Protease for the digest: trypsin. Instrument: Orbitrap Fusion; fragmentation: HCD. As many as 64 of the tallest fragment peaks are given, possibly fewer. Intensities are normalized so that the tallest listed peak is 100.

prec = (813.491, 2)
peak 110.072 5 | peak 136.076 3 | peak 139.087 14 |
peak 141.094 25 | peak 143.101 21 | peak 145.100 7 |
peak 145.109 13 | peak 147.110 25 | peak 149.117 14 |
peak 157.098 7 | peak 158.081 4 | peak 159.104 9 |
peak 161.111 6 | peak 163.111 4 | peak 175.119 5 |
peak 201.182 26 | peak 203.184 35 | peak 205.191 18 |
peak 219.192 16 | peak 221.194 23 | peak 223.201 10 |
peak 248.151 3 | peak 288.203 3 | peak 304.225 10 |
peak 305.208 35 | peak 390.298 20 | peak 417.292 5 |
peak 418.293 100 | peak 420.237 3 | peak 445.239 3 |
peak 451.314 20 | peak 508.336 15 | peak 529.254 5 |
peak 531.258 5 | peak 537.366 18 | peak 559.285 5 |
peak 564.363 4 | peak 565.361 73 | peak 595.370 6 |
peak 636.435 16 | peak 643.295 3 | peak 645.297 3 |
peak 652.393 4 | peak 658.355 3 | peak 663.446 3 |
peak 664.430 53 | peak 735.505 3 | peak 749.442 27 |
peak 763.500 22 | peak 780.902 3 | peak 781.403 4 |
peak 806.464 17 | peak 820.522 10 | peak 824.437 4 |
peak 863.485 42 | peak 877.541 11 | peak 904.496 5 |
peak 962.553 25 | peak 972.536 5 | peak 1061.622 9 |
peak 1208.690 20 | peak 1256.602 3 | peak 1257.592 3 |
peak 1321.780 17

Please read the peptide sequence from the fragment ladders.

A neutral mass of 1624.967 Da follows from the precursor at m/z 813.491 with charge 2+.

y ladder, starting at 19.018 for water plus a proton, read from the C-terminus:
y1 451.314: +432.296 = K(+304.21)
y? 806.464: +355.150 = residues not identified by this step
y? 962.553: +156.089 = R
y? 1061.622: +99.069 = V
y? 1208.690: +147.068 = F
From the last y ion to the whole peptide (MH+): 417.28 = L/I with the terminal +304.21

Take a proton (1.007) as the start and read the b series from the N-terminus:
b1 418.293: +417.286 = L/I with the terminal +304.21
b2 565.361: +147.068 = F
b3 664.430: +99.069 = V
b4 820.522: +156.092 = R

Reading, N- to C-terminus: [+304.2054]-LFVR<gap 355.150>K[+304.2054] (unresolved stretches are given as masses). Leu and Ile weigh the same, so both are written L.

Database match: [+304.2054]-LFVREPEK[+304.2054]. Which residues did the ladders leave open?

Gap 355.150 -> EPE (355.138)
The peptide's calculated mass is 1624.976 Da.

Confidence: good
Fragment annotation:
m/z 390.298: a1+
m/z 418.293: b1+
m/z 451.314: y1+
m/z 537.366: a2+
m/z 565.361: b2+
m/z 636.435: a3+
m/z 664.430: b3+
m/z 806.464: y4+
m/z 820.522: b4+
m/z 962.553: y5+
m/z 1061.622: y6+
m/z 1208.690: y7+